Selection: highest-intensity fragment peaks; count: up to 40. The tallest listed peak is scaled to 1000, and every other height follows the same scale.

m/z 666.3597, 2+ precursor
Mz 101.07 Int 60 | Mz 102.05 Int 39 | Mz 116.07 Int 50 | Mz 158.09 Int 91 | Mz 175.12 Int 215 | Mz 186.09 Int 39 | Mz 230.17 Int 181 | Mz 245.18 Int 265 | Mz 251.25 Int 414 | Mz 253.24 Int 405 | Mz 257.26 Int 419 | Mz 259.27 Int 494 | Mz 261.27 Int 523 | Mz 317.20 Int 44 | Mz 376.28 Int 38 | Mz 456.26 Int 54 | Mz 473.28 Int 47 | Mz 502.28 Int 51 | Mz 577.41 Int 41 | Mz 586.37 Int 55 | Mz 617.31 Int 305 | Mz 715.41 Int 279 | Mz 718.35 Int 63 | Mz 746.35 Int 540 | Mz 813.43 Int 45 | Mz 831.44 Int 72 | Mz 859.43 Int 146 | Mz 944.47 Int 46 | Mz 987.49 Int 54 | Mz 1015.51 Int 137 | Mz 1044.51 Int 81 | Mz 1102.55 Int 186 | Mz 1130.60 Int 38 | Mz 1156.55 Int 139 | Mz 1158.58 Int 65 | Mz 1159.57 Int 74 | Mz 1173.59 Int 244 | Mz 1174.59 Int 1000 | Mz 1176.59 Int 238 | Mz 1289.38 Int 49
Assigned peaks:
m/z 175.12: y_1 +R
m/z 473.28: y_4 +QGL
m/z 586.37: y_5 +I
m/z 715.41: y_6 +E
m/z 944.47: y_8 +ND
m/z 1015.51: y_9 +A
m/z 317.20: b_1 +(+229.16)-S
m/z 502.28: b_3 +AN
m/z 617.31: b_4 +D
m/z 746.35: b_5 +E
m/z 859.43: b_6 +I
m/z 987.49: b_7 +Q
m/z 1044.51: b_8 +G
m/z 158.09: y_1-17
m/z 456.26: y_4-17
m/z 718.35: a_5
m/z 831.44: a_6
m/z 101.07: imm(Q)
m/z 102.05: imm(E)
m/z 230.17: intact tag
Sequence: (+229.16)-SANDEIQGLR (prob. 99%)
Mass error: +0.3 ppm
Matched intensity: 35%
Backbone bonds with an ion: 9 of 9
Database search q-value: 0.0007
Protein's organism: Mytilus galloprovincialis
Neutral mass: 1330.705 Da
Stretches of unproven order: none

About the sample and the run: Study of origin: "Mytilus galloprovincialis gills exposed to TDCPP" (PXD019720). Sample from Mytilus galloprovincialis. Experimental condition: run type: fraction series; material: gills; mixed conditions: control, solvent control (acetone) and TDCPP 10 µg/L at 7 and 28 days; extract: high pH reversed-phase peptide fraction; fraction: fraction 1. The proteins had been digested by trypsin. Data were collected on LTQ Orbitrap Elite.